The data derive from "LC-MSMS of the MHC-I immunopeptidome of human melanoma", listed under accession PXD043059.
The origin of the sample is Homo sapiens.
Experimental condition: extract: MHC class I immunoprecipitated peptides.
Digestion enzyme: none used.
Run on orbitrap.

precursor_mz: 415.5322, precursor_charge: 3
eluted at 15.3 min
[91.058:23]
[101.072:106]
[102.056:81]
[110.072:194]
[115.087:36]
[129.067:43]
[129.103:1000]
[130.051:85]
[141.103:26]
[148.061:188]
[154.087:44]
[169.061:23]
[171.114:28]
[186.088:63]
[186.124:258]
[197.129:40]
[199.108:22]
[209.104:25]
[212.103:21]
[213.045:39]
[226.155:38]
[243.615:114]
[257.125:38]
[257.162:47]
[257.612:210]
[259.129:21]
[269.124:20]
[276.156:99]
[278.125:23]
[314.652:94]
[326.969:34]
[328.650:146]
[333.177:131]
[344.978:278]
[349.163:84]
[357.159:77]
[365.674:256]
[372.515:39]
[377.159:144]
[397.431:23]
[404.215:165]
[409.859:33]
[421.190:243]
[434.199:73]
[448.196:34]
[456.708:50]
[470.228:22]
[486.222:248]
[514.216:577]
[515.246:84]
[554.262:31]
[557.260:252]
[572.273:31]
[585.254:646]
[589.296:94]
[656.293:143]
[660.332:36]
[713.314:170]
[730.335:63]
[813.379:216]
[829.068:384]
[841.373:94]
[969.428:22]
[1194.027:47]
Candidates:
1) (-17.03)-QGAHHAAGQAGKE, 0.99
Modified residues: cyclisation to pyroglutamate on the N-terminus; Precursor mass error: +4.3 ppm; Share of listed intensity explained: 65%; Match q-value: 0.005; Protein's organism: Homo sapiens; Precursor neutral mass: 1243.575 Da; Residues whose order the peaks leave open: Q1-G2, A3-H4
Fragment matches: 101.07 immonium Q; 102.06 immonium E; 110.07 immonium H; 129.07 int. GA; 130.05 y1-18; 148.06 y1; 169.06 b2; 186.09 int. GQ; 186.12 int. GK; 209.10 int. AH; 212.10 a3; 257.13 int. AGQ; 257.16 int. AGK; 257.61 b5^2; 259.13 y2-17; 276.16 y2; 328.65 b7^2; 333.18 y3; 349.16 a4; 357.16 b8^2; 377.16 b4; 404.22 y4; 409.86 precursor-17^3; 421.19 b9^2; 448.20 b10-17^2; 456.71 b10^2; 486.22 a5; 514.22 b5; 515.25 y5-17; 557.26 a6; 572.27 y6-17; 585.25 b6; 589.30 y6; 656.29 b7; 660.33 y7; 713.31 b8; 813.38 a9; 841.37 b9; 969.43 b11